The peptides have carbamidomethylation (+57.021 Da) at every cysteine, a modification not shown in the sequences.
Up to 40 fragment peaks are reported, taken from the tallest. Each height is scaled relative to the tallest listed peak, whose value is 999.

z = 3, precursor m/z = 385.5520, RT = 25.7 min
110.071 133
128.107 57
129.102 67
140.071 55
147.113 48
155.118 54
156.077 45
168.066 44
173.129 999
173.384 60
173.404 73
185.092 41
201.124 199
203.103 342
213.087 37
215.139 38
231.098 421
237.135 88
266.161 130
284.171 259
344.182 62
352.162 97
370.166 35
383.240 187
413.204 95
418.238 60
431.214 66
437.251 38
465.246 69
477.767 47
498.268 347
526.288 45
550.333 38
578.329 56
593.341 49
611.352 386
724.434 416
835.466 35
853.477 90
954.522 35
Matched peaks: 110.071 Imm-H | 129.102 y1-H2O | 147.113 y1 | 173.129 a2 | 201.124 b2 | 203.103 internal TE-CO | 213.087 internal TE-H2O | 231.098 internal TE | 237.135 internal VH | 266.161 y2-H2O | 284.171 y2 | 344.182 internal TEI | 352.162 internal DVH | 383.240 y3 | 413.204 b4-H2O | 418.238 y7-H2O++ | 431.214 b4 | 465.246 internal LDVH | 477.767 y8++ | 498.268 y4 | 526.288 b5-H2O | 593.341 y5-H2O | 611.352 y5 | 724.434 y6 | 835.466 y7-H2O | 853.477 y7 | 954.522 y8
Ranking: {"TVTEILDVHK": "99%"}
Modified residues: none; Calculated monoisotopic mass: 1153.6343 Da; Matched intensity: 88%; Bonds covered: 8 of 9; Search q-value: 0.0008; Source protein: ATPase family associated with various cellular activities (AAA) (FEAC_03280, A0A0D8FXS8); Protein's organism: Ferrimicrobium acidiphilum; Order not shown by the fragments: T1-V2

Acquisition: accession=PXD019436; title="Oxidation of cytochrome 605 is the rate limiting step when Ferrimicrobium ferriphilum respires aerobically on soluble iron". This sample is of Ferrimicrobium acidiphilum DSM 19497 origin. The sample: run type: fraction series; strain: DSM 19497; material: cells; fraction: basic reverse phase fraction 07. The sample was digested using trypsin. MS/MS on Orbitrap Fusion, fragmentation by HCD.